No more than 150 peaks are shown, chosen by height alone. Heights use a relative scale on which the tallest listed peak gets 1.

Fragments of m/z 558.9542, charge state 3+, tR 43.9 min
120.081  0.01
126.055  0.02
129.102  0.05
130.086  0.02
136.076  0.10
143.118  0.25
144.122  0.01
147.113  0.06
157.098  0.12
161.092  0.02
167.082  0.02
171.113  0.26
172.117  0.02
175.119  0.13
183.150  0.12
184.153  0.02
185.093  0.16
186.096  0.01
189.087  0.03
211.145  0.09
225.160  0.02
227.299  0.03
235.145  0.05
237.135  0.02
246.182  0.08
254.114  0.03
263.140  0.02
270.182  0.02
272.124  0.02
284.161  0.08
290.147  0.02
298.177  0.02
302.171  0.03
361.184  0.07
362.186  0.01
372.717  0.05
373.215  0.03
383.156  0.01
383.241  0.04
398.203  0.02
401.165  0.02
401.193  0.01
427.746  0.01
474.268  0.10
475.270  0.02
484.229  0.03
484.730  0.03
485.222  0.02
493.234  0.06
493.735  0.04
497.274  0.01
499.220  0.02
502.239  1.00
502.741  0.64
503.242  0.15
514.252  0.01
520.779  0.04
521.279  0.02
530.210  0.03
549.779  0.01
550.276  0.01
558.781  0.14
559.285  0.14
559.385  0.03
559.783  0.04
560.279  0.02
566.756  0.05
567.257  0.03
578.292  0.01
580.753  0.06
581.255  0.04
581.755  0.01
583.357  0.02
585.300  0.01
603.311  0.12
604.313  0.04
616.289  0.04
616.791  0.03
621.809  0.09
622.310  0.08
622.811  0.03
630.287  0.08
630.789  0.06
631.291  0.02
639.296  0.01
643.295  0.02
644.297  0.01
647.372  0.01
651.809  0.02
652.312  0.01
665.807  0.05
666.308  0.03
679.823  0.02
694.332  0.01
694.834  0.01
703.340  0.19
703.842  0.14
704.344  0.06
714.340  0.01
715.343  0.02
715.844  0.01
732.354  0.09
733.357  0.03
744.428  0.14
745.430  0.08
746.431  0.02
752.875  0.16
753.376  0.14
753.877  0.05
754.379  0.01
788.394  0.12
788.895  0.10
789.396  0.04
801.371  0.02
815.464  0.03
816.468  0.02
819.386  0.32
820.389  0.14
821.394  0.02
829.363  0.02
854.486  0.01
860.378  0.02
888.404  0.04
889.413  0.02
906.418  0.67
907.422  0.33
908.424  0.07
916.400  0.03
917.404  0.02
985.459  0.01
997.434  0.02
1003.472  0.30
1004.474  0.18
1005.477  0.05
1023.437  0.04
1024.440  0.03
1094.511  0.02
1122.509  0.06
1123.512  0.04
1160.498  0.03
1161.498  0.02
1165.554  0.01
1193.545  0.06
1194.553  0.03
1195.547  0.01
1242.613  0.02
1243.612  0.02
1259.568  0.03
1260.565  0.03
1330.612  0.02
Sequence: VAVYSDADRDSLHVK 0.99
Modified residues: none
Matched intensity: 23%
Backbone bonds with an ion: 11 of 14
Residues the ladder does not order: A7-D8, R9-D10, S11-L12
Peak annotations:
m/z 171.113: b2
m/z 143.118: a2
m/z 703.340: y12^2+
m/z 752.875: y13^2+
m/z 703.842: y12^2+ iso1
m/z 753.376: y13^2+ iso1
m/z 788.394: y14^2+
m/z 136.076: imm Y
m/z 788.895: y14^2+ iso1
m/z 621.809: y11^2+
m/z 246.182: y2
m/z 622.310: y11^2+ iso1
m/z 704.344: y12^2+ iso2
m/z 147.113: y1
m/z 753.877: y13^2+ iso2
m/z 129.102: y1-H2O
m/z 789.396: y14^2+ iso2
m/z 520.779: y9^2+
m/z 383.241: y3
m/z 622.811: y11^2+ iso2
m/z 270.182: b3
m/z 583.357: y5
m/z 130.086: y1-NH3
m/z 521.279: y9^2+ iso1
m/z 1242.613: y11
m/z 715.343: b13^2+
m/z 172.117: b2 iso1
m/z 1243.612: y11 iso1
m/z 694.834: y12-NH3^2+
m/z 144.122: a2 iso1
m/z 694.332: y12-H2O^2+
m/z 854.486: y7
m/z 754.379: y13^2+ iso3
m/z 715.844: b13^2+ iso1
m/z 578.292: y10^2+
m/z 427.746: y7^2+

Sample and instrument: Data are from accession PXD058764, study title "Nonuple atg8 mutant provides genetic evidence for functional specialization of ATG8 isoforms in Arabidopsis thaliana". This one is from Arabidopsis thaliana. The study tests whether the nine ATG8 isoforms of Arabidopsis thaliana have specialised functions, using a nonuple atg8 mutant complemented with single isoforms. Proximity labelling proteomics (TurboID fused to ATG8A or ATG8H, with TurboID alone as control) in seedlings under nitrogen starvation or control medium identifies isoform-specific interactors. The sample: strain: Col-0; material: seedlings, 7-day-old; extract: streptavidin pull-down of biotinylated proteins, on-bead trypsin digest. The peptides result from digestion with trypsin. Instrument: Orbitrap Exploris 480, HCD.